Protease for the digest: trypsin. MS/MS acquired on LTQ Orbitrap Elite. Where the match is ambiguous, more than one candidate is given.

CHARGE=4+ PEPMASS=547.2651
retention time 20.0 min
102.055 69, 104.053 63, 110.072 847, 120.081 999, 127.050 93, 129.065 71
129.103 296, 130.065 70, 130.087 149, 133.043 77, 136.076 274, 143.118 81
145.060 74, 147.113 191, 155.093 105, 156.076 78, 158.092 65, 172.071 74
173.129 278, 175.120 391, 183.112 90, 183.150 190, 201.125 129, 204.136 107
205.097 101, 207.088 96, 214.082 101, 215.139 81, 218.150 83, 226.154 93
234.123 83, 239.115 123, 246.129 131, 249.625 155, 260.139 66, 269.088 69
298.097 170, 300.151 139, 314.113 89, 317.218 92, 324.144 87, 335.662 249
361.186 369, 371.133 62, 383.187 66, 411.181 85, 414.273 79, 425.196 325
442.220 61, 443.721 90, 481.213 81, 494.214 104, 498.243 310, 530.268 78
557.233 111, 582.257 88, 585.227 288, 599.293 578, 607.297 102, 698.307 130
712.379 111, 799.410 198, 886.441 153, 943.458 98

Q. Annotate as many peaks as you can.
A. y1 (175.120); y3 (361.186); y4 (498.243); y4++ (249.625); y5 (599.293); y5++ (300.151); y6 (712.379); y7 (799.410); y8 (886.441); y8++ (443.721); y9 (943.458); b3 (425.196); b4 (585.227); b5 (698.307); y1-NH3 (158.092); y4-NH3 (481.213); y5-NH3 (582.257); a2 (260.139); a4 (557.233); GS-H2O internal (127.050); GS internal (145.060); GN internal (172.071); SI-CO internal (173.129); SI-H2O internal (183.112); SI internal (201.125); FG internal (205.097); IT internal (215.139); TH internal (239.115); HC[Carbamidomethyl] internal (298.097); HC[Carbamidomethyl]I internal (411.181); immonium E (102.055); immonium H (110.072); immonium F (120.081); immonium C(cam) (133.043)

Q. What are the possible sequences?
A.
1. TWHC[Carbamidomethyl]IIGNNFGSSITHGER (prob. 99%)